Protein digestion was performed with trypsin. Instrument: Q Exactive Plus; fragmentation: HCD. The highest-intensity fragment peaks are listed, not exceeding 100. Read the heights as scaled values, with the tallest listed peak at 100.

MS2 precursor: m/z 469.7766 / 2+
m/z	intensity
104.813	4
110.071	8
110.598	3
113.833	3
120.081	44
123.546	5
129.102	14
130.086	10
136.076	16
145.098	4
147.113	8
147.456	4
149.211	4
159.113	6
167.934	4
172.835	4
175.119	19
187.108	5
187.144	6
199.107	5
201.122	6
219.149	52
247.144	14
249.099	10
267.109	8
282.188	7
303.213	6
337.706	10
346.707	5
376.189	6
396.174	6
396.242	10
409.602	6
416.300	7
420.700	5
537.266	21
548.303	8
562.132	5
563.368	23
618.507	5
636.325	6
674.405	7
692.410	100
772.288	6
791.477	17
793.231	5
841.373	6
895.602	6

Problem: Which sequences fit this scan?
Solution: FVEFLKR [0.99]

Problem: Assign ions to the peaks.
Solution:
mz,ion
120.081,imm(F)
175.119,y1
219.149,a2
247.144,b2
282.188,y4 2+
303.213,y2
337.706,y5-H2O 2+
346.707,y5 2+
376.189,b3
396.242,y6 2+
416.300,y3
563.368,y4
674.405,y5-H2O
692.410,y5
791.477,y6

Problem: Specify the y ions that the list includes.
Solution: y1, y2, y3, y4, y5 and y6.

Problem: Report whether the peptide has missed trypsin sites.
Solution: Missed cleavages: 1; C-terminal to K6.

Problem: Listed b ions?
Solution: b2 and b3.

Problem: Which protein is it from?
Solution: Importin subunit alpha-5 (KPNA1, P52294), residues 131 to 137; number of other genes with the same peptide: 1.